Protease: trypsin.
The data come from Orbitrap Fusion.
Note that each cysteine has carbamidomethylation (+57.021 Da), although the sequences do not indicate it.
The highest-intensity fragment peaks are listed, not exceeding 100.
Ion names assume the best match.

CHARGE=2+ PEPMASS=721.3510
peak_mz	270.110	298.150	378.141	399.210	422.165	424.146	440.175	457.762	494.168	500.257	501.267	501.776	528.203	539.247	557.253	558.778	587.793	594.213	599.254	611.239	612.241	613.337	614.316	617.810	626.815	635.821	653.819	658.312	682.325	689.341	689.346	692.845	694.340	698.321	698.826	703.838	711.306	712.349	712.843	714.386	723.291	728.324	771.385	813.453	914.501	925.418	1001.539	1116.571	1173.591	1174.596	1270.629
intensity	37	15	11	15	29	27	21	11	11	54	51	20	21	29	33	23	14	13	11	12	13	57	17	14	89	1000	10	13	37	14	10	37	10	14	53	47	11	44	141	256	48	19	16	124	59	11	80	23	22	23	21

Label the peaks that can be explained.
m/z 399.21: y3
m/z 500.26: y4
m/z 613.34: y5
m/z 714.39: y6
m/z 813.45: y7
m/z 914.50: y8
m/z 457.76: y8^2
m/z 1001.54: y9
m/z 501.27: y9^2
m/z 1116.57: y10
m/z 558.78: y10^2
m/z 1173.59: y11
m/z 1270.63: y12
m/z 635.82: y12^2
m/z 692.85: y13^2
m/z 528.20: b6
m/z 728.32: b8
m/z 626.82: y12-18^2
m/z 424.15: b5-17
m/z 611.24: b7-18
m/z 711.31: b8-17
m/z 925.42: b10-17
m/z 712.35: precursor-18^2
m/z 712.84: precursor-17^2
m/z 270.11: internal-PGD
m/z 557.25: internal-PGDSTV
m/z 1174.60: y11 13C

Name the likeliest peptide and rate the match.
GNPGDSTVTLTHSR (prob. 0.99)

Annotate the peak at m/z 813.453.
The peak at m/z 813.453 is y7: the last 7 residues (VTLTHSR), charge 1+.

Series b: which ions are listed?
b6 and b8.